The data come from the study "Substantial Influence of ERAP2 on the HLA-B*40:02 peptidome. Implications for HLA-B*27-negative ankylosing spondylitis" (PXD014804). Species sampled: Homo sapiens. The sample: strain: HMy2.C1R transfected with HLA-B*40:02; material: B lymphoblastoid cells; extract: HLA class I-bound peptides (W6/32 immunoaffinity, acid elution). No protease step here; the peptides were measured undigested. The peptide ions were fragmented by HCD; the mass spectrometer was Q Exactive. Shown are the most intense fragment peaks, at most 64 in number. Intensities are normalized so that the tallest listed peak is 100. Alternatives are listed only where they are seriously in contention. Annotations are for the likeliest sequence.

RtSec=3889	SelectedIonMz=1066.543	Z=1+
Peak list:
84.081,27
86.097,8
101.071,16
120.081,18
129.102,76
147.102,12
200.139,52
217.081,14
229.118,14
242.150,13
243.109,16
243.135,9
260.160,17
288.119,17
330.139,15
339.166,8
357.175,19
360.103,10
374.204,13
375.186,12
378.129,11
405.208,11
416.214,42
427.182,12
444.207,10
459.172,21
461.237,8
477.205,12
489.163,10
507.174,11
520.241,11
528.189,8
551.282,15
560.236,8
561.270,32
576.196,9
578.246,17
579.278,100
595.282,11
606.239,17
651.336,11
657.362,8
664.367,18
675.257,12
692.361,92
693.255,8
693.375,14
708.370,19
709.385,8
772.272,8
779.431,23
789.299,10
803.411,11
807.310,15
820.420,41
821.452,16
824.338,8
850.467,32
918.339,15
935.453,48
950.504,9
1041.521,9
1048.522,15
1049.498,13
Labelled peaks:
| m/z | ion |
|---|---|
| 375.186 | y3 |
| 651.336 | y5 |
| 779.431 | y6 |
| 850.467 | y7 |
| 217.081 | b2 |
| 288.119 | b3 |
| 416.214 | b4 |
| 579.278 | b5 |
| 692.361 | b6 |
| 820.420 | b7 |
| 935.453 | b8 |
| 229.118 | y2-H2O |
| 357.175 | y3-H2O |
| 561.270 | b5-H2O |
| 551.282 | a5 |
| 664.367 | a6 |
| 1048.522 | prec-H2O |
| 200.139 | AK internal |
| 242.150 | LQ internal |
| 520.241 | YLQD internal |
| 84.081 | Imm-K-NH3 |
| 86.097 | Imm-L/I |
| 101.071 | Imm-Q |
Peptide: SEAKYLQDL [confident, 99%]
Formula: C47H75N11O17
Monoisotopic mass: 1065.5342 Da
Matched intensity: 55%
Bond coverage: 7 of 8
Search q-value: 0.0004
Measured neutral mass: 1065.536 Da